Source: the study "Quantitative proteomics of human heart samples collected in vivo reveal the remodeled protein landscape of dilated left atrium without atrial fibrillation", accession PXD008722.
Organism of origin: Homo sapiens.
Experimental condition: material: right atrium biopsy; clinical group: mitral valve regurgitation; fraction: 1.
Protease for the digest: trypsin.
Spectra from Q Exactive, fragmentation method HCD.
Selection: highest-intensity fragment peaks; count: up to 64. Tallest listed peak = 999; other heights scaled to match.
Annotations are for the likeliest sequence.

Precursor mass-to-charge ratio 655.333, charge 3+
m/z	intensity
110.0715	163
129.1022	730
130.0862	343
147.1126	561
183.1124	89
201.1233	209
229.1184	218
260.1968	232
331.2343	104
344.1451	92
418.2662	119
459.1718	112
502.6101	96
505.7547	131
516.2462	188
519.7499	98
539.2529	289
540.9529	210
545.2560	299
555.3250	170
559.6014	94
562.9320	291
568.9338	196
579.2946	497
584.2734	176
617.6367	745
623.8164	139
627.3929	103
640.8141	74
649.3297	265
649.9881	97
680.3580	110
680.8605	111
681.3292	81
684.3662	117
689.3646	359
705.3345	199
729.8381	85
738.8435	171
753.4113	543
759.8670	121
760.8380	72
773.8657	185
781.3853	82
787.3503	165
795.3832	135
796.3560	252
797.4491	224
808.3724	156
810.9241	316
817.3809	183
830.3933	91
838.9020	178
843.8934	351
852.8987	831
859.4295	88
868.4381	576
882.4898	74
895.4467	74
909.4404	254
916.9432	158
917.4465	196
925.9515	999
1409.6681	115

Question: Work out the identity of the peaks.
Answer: 147.11 y1 +K, 260.20 y2 +I, 331.23 y3 +A, 418.27 y4 +S, 555.33 y5 +H, 684.37 y6 +E, 797.45 y7 +L, 689.36 y12 2+, 753.41 y13 2+ +K, 810.92 y14 2+ +D, 540.95 y14 3+, 868.44 y15 2+ +D, 579.29 y15 3+, 925.95 y16 2+ +D, 617.64 y16 3+, 229.12 b2 +ID, 344.15 b3 +D, 459.17 b4 +D, 519.75 b9 2+, 584.27 b10 2+ +E, 640.81 b11 2+ +L, 1409.67 b12 +E, 705.33 b12 2+, 773.87 b13 2+ +H, 817.38 b14 2+ +S, 852.90 b15 2+ +A, 909.44 b16 2+ +I, 129.10 y1-H2O, 130.09 y1-NH3, 680.36 y12-H2O 2+, 859.43 y15-H2O 2+, 916.94 y16-H2O 2+, 917.45 y16-NH3 2+, 808.37 b14-H2O 2+, 843.89 b15-H2O 2+, 201.12 a2, 649.33 precursor-H2O 3+, 110.07 immonium H, 680.86 y12-H2O 2+ M+1

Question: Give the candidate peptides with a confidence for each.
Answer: IDDDKGRTHELEHSAIK
Certainty: 0.99
Next best: nothing close